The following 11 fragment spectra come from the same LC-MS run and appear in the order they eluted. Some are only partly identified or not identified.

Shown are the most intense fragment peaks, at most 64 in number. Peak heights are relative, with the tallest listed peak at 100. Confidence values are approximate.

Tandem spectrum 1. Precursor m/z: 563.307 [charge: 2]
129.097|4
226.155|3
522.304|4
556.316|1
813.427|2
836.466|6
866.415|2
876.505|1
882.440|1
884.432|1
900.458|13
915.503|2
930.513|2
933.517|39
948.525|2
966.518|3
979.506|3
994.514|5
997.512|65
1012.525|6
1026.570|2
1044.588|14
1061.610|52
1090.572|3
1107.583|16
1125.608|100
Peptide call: KPSSRKM(+15.99)YL
Match confidence: 0.99
Other possibilities: none
Bonds covered: 5 of 8
Fragment assignments: b2 = 226.16, b5 = 556.32, y6 = 813.43, y7-CH4SO = 836.47, y7-H2O = 882.44, y7 = 900.46, b8-CH4SO = 930.51, y8-CH4SO = 933.52, a8 = 966.52, y8-H2O = 979.51, b8 = 994.51, y8 = 997.51, precursor = 1125.61

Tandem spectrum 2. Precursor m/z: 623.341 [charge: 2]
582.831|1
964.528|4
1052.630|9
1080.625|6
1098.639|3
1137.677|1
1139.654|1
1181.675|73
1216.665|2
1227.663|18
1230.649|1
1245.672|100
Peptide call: APSARRGTLAVM(+15.99)
Match confidence: 0.60
Other possibilities: something else [0.40]
Fragment assignments: b10-NH3 = 964.53, a11 = 1052.63, b11 = 1080.63, precursor = 1245.67

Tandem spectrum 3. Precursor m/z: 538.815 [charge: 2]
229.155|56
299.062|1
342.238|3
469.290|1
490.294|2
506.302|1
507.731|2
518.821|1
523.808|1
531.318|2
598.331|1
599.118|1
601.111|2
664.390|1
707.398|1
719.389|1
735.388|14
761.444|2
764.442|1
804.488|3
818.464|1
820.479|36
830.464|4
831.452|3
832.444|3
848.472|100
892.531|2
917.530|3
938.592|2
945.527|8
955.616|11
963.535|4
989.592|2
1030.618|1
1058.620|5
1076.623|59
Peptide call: SPKREHLPL
Match confidence: 0.99
Other possibilities: none
Bonds covered: 8 of 8
Fragment assignments: y2 = 229.16, y3 = 342.24, b4 = 469.29, b5 = 598.33, a6 = 707.40, b6 = 735.39, int. PKREHL = 761.44, y6 = 764.44, a7 = 820.48, b7-H2O = 830.46, b7-NH3 = 831.45, b7 = 848.47, y7 = 892.53, a8 = 917.53, b8 = 945.53, y8 = 989.59, precursor = 1076.62

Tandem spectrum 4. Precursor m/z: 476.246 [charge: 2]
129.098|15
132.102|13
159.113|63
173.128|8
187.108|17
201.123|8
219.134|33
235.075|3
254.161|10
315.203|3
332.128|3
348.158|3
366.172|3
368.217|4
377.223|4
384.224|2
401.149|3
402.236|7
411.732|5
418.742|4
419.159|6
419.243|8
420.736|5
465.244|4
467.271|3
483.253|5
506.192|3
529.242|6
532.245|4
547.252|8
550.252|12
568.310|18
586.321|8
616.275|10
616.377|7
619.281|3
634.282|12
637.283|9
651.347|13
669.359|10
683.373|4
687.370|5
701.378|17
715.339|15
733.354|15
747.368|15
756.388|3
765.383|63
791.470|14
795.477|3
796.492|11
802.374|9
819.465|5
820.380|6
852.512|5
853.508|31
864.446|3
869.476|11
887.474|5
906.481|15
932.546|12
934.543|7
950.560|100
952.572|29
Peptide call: SVKSPSM(+15.99)SL
Match confidence: 0.99
Other possibilities: none
Bonds covered: 7 of 8
Fragment assignments: y1 = 132.10, a2 = 159.11, b2 = 187.11, y2-H2O = 201.12, y2 = 219.13, int. SM(+15.99) = 235.08, b3 = 315.20, int. PSM(+15.99) = 332.13, y3-H2O = 348.16, y3 = 366.17, b4-H2O = 384.22, b4 = 402.24, int. SPSM(+15.99) = 419.16, y5-H2O = 532.25, y5 = 550.25, b6-H2O = 568.31, b6 = 586.32, y6-H2O = 619.28, y6 = 637.28, b7-CH4SO = 669.36, b7-H2O = 715.34, b7 = 733.35, y7-H2O = 747.37, b8-CH4SO = 756.39, y7 = 765.38, b8-H2O = 802.37, b8 = 820.38, y8 = 864.45

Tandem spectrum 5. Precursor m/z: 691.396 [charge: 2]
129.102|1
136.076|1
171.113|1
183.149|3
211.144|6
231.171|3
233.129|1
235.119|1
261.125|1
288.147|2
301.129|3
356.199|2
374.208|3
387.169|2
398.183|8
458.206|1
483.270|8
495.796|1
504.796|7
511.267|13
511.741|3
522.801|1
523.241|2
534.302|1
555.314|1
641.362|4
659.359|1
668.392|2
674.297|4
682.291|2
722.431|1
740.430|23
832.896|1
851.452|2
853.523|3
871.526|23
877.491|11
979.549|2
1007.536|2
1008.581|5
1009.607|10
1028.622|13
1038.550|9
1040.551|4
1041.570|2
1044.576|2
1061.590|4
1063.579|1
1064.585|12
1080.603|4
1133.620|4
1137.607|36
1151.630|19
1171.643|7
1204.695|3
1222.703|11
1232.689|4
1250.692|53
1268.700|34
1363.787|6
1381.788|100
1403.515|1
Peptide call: IPYHPKDKTAVL
Match confidence: 0.99
Other possibilities: none
Bonds covered: 6 of 11
Fragment assignments: Y immonium = 136.08, a2 = 183.15, b2 = 211.14, y2 = 231.17, b3-H2O = 356.20, b3 = 374.21, int. PYH = 398.18, a4 = 483.27, y9-H2O(2+) = 495.80, y9(2+) = 504.80, b4 = 511.27, int. PKDKTA = 641.36, y8-H2O = 853.52, y8 = 871.53, y9 = 1008.58, b10-H2O = 1133.62, b10 = 1151.63, y10 = 1171.64, a11 = 1222.70, b11-H2O = 1232.69, b11 = 1250.69, y11 = 1268.70, precursor = 1381.79

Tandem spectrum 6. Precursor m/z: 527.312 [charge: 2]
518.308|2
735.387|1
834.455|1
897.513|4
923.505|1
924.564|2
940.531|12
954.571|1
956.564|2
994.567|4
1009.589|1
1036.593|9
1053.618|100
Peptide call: RPENVRVAI
Match confidence: 0.60
Other possibilities: something else [0.40]
Fragment assignments: precursor-H2O(2+) = 518.31, b6-NH3 = 735.39, b7-NH3 = 834.46, y8 = 897.51, precursor = 1053.62

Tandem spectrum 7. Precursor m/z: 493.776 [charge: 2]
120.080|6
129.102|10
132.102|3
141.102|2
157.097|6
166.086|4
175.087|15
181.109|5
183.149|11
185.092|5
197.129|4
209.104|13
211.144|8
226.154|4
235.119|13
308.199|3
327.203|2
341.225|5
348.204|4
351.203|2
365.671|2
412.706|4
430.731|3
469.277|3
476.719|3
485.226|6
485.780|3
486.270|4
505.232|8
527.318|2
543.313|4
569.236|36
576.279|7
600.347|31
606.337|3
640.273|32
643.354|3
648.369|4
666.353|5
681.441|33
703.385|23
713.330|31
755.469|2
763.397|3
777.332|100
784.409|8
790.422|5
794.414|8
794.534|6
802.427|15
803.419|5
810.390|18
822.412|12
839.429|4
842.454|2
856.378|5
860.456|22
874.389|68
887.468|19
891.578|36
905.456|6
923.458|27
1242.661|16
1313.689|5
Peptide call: VPSPHLSHL
Match confidence: 0.90
Other possibilities: none
Bonds covered: 6 of 8
Fragment assignments: y1 = 132.10, b2 = 197.13, y4 = 469.28, y5 = 606.34, y6 = 703.39, y7 = 790.42, y8 = 887.47

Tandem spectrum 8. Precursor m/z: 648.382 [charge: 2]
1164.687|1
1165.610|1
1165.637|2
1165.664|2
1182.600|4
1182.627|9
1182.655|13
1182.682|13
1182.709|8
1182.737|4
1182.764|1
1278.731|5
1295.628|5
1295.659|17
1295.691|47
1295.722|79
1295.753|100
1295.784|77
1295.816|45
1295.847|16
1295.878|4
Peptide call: LPRAQNIQSRL
Match confidence: 0.60
Other possibilities: something else [0.40]
Fragment assignments: y10-NH3 = 1165.64, y10 = 1182.68, precursor = 1295.75

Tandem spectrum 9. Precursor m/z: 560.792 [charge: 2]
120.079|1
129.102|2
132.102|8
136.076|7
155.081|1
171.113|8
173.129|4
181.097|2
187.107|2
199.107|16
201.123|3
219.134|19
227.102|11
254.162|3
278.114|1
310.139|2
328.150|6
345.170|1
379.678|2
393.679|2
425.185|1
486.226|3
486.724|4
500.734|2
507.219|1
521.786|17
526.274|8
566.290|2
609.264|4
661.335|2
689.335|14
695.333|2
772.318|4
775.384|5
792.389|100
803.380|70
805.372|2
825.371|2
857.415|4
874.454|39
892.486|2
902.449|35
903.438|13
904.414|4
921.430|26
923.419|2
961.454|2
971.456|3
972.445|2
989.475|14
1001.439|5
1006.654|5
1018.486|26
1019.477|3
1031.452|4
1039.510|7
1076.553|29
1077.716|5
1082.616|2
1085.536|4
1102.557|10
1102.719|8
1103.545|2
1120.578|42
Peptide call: RPGTNYNVSL
Match confidence: 0.99
Other possibilities: none
Bonds covered: 6 of 9
Fragment assignments: y1 = 132.10, Y immonium = 136.08, int. PG = 155.08, int. VS = 187.11, y2-H2O = 201.12, y2 = 219.13, b2 = 254.16, int. NY = 278.11, b6(2+) = 345.17, b7-NH3(2+) = 393.68, b5 = 526.27, b6 = 689.34, a7 = 775.38, y7-H2O = 792.39, b7 = 803.38, a8 = 874.45, b8 = 902.45, b9-NH3 = 972.45, b9 = 989.48, precursor = 1120.58
Probably co-isolated: TPEPERDYL, 2+, precursor 560.27. Ions: b2 = 199.11, b3 = 328.15, y4 = 566.29, y5 = 695.33, b7 = 825.37, y7 = 921.43, y8 = 1018.49

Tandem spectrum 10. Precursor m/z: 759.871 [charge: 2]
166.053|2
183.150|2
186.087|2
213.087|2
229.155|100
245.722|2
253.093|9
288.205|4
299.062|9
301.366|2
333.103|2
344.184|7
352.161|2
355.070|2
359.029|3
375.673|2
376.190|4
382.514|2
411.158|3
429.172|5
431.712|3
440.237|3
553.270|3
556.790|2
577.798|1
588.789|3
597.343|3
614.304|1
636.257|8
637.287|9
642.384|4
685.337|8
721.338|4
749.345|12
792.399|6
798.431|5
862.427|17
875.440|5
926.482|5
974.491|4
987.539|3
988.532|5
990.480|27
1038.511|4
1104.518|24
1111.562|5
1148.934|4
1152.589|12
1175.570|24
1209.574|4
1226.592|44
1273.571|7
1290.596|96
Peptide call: DHVM(+15.99)HLLQNADPL
Match confidence: 0.99
Other possibilities: none
Bonds covered: 9 of 12
Fragment assignments: int. NA = 186.09, int. DP = 213.09, y2 = 229.16, b2 = 253.09, y3 = 344.18, b3 = 352.16, int. QNAD = 429.17, b7(2+) = 431.71, b5 = 636.26, b11-NH3(2+) = 637.29, b6 = 749.35, b7-CH4SO = 798.43, b7 = 862.43, b8-CH4SO = 926.48, b8 = 990.48, b9 = 1104.52, b10-CH4SO = 1111.56, b10 = 1175.57, b11-CH4SO = 1226.59, b11-NH3 = 1273.57, b11 = 1290.60

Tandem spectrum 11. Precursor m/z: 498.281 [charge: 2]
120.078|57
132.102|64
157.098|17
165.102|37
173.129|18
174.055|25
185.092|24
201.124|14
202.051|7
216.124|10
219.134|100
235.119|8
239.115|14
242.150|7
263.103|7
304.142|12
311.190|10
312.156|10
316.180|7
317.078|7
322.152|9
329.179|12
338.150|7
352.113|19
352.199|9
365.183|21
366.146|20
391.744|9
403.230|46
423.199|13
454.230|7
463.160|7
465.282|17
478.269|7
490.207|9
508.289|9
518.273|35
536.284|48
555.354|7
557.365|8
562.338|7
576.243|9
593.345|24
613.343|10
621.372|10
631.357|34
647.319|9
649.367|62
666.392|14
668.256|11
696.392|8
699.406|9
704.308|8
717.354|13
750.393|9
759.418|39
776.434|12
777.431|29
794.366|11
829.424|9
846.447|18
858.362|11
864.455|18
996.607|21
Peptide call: SPHTLLQSL
Match confidence: 0.99
Other possibilities: none
Bonds covered: 7 of 8
Fragment assignments: y1 = 132.10, a2 = 157.10, b2 = 185.09, y2-H2O = 201.12, y2 = 219.13, int. PH = 235.12, int. HT = 239.12, int. LQ = 242.15, b3-H2O = 304.14, b6-H2O(2+) = 316.18, b3 = 322.15, y3-H2O = 329.18, int. HTL = 352.20, b4 = 423.20, int. HTLL = 465.28, a5 = 508.29, b5-H2O = 518.27, b5 = 536.28, y5-H2O = 555.35, int. PHTLL = 562.34, a6 = 621.37, b6-H2O = 631.36, b6 = 649.37, b7-H2O = 759.42, b7 = 777.43, b8-H2O = 846.45, b8 = 864.46

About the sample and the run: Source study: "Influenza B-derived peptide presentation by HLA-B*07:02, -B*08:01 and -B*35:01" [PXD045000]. Species: Homo sapiens. Experimental condition: strain: C1R.B*07:02; material: B-lymphoblastoid cells; genotype: transfected with HLA-B*07:02; treatment: uninfected; extract: HLA class I peptides immunopurified with W6/32 antibody; fraction: pool 4. Measurement was carried out with no protease digestion. These spectra were measured on Q Exactive.